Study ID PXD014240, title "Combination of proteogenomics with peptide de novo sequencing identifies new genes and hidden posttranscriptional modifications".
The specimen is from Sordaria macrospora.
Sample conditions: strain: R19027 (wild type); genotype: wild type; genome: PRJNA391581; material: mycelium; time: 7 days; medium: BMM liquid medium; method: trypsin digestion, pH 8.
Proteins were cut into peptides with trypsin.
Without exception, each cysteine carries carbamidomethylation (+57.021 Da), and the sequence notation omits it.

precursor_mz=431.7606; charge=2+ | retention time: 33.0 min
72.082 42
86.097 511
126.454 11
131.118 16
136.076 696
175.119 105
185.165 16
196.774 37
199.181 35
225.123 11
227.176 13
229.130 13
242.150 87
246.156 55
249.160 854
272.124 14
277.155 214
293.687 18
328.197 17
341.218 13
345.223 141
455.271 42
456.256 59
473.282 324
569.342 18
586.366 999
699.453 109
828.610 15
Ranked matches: {"YIIQVAR": 0.99}
PTMs: none | Molecular formula: C40H67N11O10 | Precursor mass error: -0.7 ppm | Share of listed intensity explained: 97% | Source protein: Glycosyl transferase family 1 domain-containing protein (SMACR_05699, A0A8S8ZNX9) | Protein's organism: Sordaria macrospora | Observed mass: 861.507 Da | Order taken from the database: none
Labelled peaks:
586.366: y5+
249.160: a2+
136.076: imm Y
86.097: imm L/I
473.282: y4+
277.155: b2+
345.223: y3+
699.453: y6+
175.119: y1+
242.150: internal-IQ
456.256: y4-NH3+
246.156: y2+
455.271: y4-H2O+
72.082: imm V
199.181: internal-II-CO
569.342: y5-NH3+
293.687: y5++
328.197: y3-NH3+
229.130: y2-NH3+
341.218: internal-IQV
227.176: internal-II